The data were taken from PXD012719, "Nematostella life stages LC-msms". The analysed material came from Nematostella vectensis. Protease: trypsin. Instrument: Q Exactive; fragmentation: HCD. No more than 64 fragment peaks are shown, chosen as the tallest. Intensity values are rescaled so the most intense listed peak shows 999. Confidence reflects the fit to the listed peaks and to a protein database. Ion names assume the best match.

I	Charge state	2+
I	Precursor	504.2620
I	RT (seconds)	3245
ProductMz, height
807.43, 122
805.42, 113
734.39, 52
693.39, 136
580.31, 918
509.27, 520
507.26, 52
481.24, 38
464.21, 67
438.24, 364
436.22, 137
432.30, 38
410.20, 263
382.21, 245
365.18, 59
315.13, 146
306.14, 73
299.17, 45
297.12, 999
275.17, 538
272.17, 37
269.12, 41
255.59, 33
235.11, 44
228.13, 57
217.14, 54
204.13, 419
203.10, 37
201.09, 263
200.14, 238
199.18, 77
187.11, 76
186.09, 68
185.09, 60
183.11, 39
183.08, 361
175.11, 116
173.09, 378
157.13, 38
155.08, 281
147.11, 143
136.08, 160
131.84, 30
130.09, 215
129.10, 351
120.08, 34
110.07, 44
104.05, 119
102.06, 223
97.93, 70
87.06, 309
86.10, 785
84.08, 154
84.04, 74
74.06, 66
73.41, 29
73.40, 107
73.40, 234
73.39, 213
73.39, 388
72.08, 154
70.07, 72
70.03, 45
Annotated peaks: [(147.11, "y(1)"), (204.13, "y(2)"), (275.17, "y(3)"), (438.24, "y(4)"), (509.27, "y(5)"), (580.31, "y(6)"), (693.39, "y(7)"), (807.43, "y(8)"), (201.09, "b(2)"), (315.13, "b(3)"), (129.10, "y(1)-H2O"), (130.09, "y(1)-NH3"), (187.11, "y(2)-NH3"), (183.08, "b(2)-H2O"), (297.12, "b(3)-H2O"), (410.20, "b(4)-H2O"), (481.24, "b(5)-H2O"), (102.06, "a(1)"), (173.09, "a(2)"), (186.09, "int AN"), (200.14, "int NL-CO"), (228.13, "int NL"), (235.11, "int AY"), (299.17, "int ANL"), (306.14, "int AAY"), (84.04, "Imm-E-H2O"), (84.08, "Imm-K-NH3"), (86.10, "Imm-L/I"), (87.06, "Imm-N"), (136.08, "Imm-Y")]
Potential peptides: {"EANLAAYAGK": "firm, 99%"}
Modifications: none; Monoisotopic mass: 1006.5084 Da; Bonds covered: 8 of 9; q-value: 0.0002; Neutral mass: 1006.509 Da